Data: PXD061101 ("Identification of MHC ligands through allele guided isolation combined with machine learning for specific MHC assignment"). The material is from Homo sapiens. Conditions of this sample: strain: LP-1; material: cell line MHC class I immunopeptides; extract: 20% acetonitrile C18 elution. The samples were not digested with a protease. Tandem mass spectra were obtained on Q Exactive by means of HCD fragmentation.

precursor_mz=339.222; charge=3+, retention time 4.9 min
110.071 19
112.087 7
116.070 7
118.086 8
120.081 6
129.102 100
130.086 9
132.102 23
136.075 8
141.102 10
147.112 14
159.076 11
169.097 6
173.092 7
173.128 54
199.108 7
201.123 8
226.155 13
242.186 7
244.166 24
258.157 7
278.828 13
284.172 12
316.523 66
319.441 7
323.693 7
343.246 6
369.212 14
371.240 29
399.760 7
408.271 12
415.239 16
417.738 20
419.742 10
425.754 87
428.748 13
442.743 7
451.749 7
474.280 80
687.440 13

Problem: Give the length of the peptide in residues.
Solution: Residues: 9.

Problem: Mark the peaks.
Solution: 147.112 is y1 +K | 244.166 is y2 +P | 687.440 is y6 | 408.271 is y7^2 +K | 201.123 is b2 +SL | 129.102 is y1-H2O | 130.086 is y1-NH3 | 226.155 is y2-H2O | 399.760 is y7-NH3^2 | 173.128 is a2

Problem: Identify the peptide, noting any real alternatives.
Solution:
1. SLKTTLKPK: 99%

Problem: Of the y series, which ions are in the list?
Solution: y1, y2, y6 and y7.